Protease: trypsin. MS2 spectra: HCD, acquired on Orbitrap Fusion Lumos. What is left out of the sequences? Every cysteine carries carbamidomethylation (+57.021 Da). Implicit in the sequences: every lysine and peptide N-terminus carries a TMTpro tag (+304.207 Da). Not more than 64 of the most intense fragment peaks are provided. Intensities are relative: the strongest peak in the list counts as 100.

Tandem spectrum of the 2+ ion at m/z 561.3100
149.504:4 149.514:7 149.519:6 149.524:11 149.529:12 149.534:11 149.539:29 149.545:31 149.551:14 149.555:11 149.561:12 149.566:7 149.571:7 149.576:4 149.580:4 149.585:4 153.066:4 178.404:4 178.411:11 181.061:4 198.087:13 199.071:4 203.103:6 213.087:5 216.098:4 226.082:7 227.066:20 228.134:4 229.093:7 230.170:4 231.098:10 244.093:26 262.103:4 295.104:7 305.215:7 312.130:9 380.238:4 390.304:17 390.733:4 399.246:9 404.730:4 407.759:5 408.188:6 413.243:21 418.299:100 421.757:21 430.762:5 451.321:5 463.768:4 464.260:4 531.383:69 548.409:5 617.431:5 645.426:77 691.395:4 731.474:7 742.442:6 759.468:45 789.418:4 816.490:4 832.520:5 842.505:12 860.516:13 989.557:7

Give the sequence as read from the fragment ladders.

The precursor sits at m/z 561.3100 with charge 2+, so the neutral mass is 1120.605 Da.

From the N-terminus, the b series, with one proton (1.007) as its origin:
b1 418.299: +417.292 = L/I with the terminal +304.21
b2 531.383: +113.084 = L/I
b3 645.426: +114.043 = N
b4 759.468: +114.042 = N
b5 860.516: +101.048 = T
b6 989.557: +129.041 = E
Mass difference, last b ion to MH+ minus H2O: 114.05 = N

Match: IINNTEN, calculated mass 1120.605 Da. The steps do not tell L from I, so the letters chosen there are not shown by the ladders.

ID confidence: high
Matched peaks: 198.09 -> NT-H2O internal, 203.10 -> TE-CO internal, 213.09 -> TE-H2O internal, 216.10 -> NT internal, 228.13 -> IN internal, 229.09 -> NN internal, 231.10 -> TE internal, 244.09 -> y2-H2O, 262.10 -> y2, 305.22 -> whole tag, 390.30 -> a1, 418.30 -> b1, 531.38 -> b2, 617.43 -> a3, 645.43 -> b3, 731.47 -> a4, 742.44 -> b4-NH3, 759.47 -> b4, 832.52 -> a5, 842.51 -> b5-H2O, 860.52 -> b5, 989.56 -> b6